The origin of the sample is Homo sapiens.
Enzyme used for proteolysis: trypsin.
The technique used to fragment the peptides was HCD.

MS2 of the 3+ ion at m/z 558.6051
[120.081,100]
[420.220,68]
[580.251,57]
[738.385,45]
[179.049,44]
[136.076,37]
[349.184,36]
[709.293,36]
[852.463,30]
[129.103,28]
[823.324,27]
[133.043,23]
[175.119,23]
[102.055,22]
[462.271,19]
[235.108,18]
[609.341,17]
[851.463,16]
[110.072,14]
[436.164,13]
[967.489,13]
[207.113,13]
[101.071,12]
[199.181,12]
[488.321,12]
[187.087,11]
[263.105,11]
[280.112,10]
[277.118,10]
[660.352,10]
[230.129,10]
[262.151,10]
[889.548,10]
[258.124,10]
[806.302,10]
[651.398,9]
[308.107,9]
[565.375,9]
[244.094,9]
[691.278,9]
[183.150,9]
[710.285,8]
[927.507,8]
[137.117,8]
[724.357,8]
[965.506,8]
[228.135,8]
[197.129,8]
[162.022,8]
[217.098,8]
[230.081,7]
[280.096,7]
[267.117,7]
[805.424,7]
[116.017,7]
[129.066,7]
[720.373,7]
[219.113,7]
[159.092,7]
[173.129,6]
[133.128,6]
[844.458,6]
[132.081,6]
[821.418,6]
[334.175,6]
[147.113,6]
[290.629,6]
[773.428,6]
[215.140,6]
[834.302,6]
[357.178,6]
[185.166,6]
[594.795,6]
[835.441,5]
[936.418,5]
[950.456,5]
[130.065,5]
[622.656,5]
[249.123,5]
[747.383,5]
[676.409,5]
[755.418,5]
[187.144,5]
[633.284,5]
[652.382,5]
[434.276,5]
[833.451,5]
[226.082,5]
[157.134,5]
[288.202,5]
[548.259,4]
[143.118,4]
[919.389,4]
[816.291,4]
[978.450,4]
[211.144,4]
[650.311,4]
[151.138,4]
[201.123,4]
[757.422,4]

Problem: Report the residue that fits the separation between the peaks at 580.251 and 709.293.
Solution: Peak-to-peak difference 129.042; matches glutamate (E), residue mass 129.043.

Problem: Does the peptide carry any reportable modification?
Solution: Yes, it carries carbamidomethylation on C10.

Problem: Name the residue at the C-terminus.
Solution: It is arginine (R).

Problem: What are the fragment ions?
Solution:
- 175.119: y(1)
- 262.151: y(2)
- 349.184: y(3)
- 420.220: y(4)
- 580.251: y(5)
- 290.629: y(5)^2
- 709.293: y(6)
- 936.418: y(8)
- 462.271: b(4)
- 609.341: b(5)
- 738.385: b(6)
- 851.463: b(7)
- 965.506: b(8)
- 691.278: y(6)-H2O
- 806.302: y(7)-NH3
- 919.389: y(8)-NH3
- 720.373: b(6)-H2O
- 833.451: b(7)-H2O
- 434.276: a(4)
- 207.113: internal SF-CO
- 217.098: internal SF-H2O
- 226.082: internal NE-H2O
- 228.135: internal LN
- 235.108: internal SF
- 244.094: internal NE
- 249.123: internal FE-CO
- 277.118: internal FE
- 334.175: internal SFV
- 357.178: internal ELN
- 102.055: immonium E
- 120.081: immonium F
- 133.043: immonium C(cam)

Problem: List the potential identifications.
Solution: KSFVFELNEC[+57.0215]ASSR 99%

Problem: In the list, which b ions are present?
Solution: b4, b5, b6, b7 and b8.

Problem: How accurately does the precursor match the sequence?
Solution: Calculation gives m/z 558.6032, hence an error of +3.3 ppm.

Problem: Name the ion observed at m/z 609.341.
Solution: m/z 609.341 is identified as b(5), representing the first 5 residues (KSFVF), charge 1+.